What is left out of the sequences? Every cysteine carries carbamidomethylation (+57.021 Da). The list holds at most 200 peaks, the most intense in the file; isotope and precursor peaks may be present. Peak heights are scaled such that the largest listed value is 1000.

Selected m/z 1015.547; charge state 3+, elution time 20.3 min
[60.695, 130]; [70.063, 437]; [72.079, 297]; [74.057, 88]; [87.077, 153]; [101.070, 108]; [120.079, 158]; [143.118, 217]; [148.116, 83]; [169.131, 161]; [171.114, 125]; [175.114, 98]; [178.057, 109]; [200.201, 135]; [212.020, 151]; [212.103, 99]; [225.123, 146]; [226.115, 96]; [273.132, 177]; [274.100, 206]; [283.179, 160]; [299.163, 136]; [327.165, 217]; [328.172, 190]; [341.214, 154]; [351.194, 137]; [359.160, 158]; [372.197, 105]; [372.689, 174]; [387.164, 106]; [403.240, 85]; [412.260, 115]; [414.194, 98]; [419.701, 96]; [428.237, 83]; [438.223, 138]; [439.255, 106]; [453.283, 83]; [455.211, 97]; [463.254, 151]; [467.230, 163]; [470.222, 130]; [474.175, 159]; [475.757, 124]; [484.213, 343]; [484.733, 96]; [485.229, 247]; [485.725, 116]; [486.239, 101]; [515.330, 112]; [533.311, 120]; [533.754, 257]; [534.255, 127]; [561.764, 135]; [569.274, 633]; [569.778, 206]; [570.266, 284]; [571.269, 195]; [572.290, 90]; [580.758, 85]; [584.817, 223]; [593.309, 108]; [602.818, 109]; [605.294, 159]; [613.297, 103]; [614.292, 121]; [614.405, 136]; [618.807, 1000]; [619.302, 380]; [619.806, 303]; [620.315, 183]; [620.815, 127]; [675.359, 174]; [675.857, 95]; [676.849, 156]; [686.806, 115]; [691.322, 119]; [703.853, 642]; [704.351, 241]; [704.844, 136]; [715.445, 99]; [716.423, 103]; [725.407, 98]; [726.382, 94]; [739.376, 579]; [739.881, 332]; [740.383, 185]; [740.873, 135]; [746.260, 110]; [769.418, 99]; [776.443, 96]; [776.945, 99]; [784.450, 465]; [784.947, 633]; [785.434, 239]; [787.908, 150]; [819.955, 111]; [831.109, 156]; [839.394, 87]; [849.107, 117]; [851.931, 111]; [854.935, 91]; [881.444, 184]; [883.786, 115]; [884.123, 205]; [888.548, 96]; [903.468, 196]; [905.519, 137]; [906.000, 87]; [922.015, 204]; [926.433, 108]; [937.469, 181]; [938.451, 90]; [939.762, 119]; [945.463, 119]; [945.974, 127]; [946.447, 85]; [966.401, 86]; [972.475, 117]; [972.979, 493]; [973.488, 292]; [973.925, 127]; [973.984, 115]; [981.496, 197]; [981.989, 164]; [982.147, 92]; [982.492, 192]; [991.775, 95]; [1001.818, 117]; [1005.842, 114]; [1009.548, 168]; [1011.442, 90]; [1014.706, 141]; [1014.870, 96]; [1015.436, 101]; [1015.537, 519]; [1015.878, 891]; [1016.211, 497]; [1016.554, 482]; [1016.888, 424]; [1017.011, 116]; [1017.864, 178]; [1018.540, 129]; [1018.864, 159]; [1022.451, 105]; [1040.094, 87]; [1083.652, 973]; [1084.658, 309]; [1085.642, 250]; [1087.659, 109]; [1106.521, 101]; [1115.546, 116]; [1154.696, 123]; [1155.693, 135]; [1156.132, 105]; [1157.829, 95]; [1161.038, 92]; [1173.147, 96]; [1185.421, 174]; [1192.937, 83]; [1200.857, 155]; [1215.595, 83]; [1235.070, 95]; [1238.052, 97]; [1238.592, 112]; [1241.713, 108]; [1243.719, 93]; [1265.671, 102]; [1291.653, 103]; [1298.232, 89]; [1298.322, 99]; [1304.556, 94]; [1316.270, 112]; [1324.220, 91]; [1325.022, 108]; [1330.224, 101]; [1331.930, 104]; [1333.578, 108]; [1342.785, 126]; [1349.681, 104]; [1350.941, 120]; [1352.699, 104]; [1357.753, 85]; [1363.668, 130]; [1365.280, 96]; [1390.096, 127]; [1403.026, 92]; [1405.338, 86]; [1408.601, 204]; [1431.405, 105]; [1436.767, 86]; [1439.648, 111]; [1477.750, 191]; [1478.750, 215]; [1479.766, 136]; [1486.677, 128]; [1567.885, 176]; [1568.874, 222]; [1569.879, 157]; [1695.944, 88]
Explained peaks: y4 (515.330), y5 +V (614.405), y6 +T (715.445), y10 (1083.652), y11 +A (1154.696), y12 +S (1241.713), y13 +T (1342.785), y15 +PQ (1567.885), y15^2+ (784.450), y16^2+ +A (819.955), y17 +G (1695.944), b4 (572.290), b6^2+ +EH (419.701), b7^2+ +E (484.213), b8^2+ +V (533.754), b9^2+ +A (569.274), b10^2+ +V (618.807), b11 +L (1349.681), b11^2+ (675.359), b12^2+ +G (703.853), b13 +A (1477.750), b13^2+ (739.376), b14^2+ +P (787.908), b15^2+ +Q (851.931), b18^2+ +TSA (981.496), b24^2+ (1265.671), b17-17^2+ (937.469), b18-18^2+ (972.475), b18-17^2+ (972.979), prec-18^3+ (1009.548), internal VA-28 (143.118), internal VA (171.114), internal PQT (327.165), immonium P (70.063), immonium V (72.079), immonium Q (101.070), b8^2+ M+1 (534.255), b9^2+ M+1 (569.778), b11^2+ M+1 (675.857), b12^2+ M+1 (704.351), b13^2+ M+1 (739.881), b13^2+ M+2 (740.383), y15^2+ M+1 (784.947), b18-17^2+ M+1 (973.488), b18-17^2+ M+2 (973.984), y10 M+1 (1084.658), y11 M+1 (1155.693), b13 M+1 (1478.750), b13 M+2 (1479.766)
Interpretation: [Acetyl]-MLREEHEVAVLGAPQTSAPVATTVINIR - 0.99
PTMs: acetylation on the N-terminus
Matched intensity: 37%
Bonds covered: 17 of 27
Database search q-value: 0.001
Observed mass: 3043.619 Da

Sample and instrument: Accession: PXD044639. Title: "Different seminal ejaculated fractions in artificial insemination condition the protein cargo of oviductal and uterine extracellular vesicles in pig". Biological source: Sus scrofa domesticus. Conditions of this sample: strain: Large White x Landrace crossbred sows; time: day 6 after onset of estrus or insemination; method: Agilent 6550 Q-TOF, reversed-phase C18, positive ESI, auto MS/MS. Proteolytic enzyme: trypsin. How were the ions fragmented? By CID.